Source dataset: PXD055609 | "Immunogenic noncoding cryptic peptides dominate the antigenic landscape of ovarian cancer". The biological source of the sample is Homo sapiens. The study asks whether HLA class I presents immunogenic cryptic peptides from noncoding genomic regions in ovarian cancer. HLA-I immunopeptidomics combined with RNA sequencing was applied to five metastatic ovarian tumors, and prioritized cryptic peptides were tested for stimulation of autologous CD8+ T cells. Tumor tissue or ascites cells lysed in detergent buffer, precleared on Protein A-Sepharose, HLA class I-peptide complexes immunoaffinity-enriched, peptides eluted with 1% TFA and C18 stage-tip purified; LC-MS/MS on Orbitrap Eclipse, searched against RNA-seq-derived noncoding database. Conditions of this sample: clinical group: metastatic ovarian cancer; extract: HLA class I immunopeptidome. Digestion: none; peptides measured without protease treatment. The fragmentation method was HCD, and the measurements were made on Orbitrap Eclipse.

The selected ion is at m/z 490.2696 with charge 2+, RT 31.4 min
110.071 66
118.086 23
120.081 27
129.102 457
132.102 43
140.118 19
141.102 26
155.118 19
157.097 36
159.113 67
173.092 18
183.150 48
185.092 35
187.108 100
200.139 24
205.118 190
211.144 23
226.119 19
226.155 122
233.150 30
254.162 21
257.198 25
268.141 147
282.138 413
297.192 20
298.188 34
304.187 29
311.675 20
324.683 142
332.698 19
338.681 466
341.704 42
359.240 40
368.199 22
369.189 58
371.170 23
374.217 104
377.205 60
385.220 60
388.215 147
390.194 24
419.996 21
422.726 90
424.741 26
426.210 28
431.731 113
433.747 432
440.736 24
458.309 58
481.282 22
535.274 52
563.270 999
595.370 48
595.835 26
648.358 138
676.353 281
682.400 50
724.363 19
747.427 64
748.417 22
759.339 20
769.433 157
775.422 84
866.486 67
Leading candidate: RPDGHIVSV
ID confidence: 99%
Close rivals: none
Modified residues: none
Theoretical neutral mass: 978.5247 Da
Intensity explained: 55%
Cleavages seen: 7 of 8
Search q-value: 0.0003
Organism: Homo sapiens
Neutral mass: 978.525 Da
Order not fixed by the main ion series: R1-P2
Peaks accounted for:
110.071 66 immonium H
118.086 23 y1
120.081 27 ?
129.102 457 ?
132.102 43 ?
140.118 19 ?
141.102 26 ?
155.118 19 ?
157.097 36 ?
159.113 67 ?
173.092 18 ?
183.150 48 ?
185.092 35 ?
187.108 100 y2-H2O
200.139 24 ?
205.118 190 y2
211.144 23 ?
226.119 19 ?
226.155 122 ?
233.150 30 ?
254.162 21 b2
257.198 25 ?
268.141 147 ?
282.138 413 b5++
297.192 20 ?
298.188 34 ?
304.187 29 y3
311.675 20 ?
324.683 142 ?
332.698 19 ?
338.681 466 b6++
341.704 42 ?
359.240 40 ?
368.199 22 ?
369.189 58 b3
371.170 23 ?
374.217 104 ?
377.205 60 ?
385.220 60 ?
388.215 147 b7++
390.194 24 ?
419.996 21 ?
422.726 90 b8-H2O++
424.741 26 ?
426.210 28 b4
431.731 113 b8++
433.747 432 ?
440.736 24 ?
458.309 58 ?
481.282 22 ?
535.274 52 a5
563.270 999 b5
595.370 48 ?
595.835 26 ?
648.358 138 a6
676.353 281 b6
682.400 50 ?
724.363 19 ?
747.427 64 a7
748.417 22 ?
759.339 20 ?
769.433 157 ?
775.422 84 b7
866.486 67 ?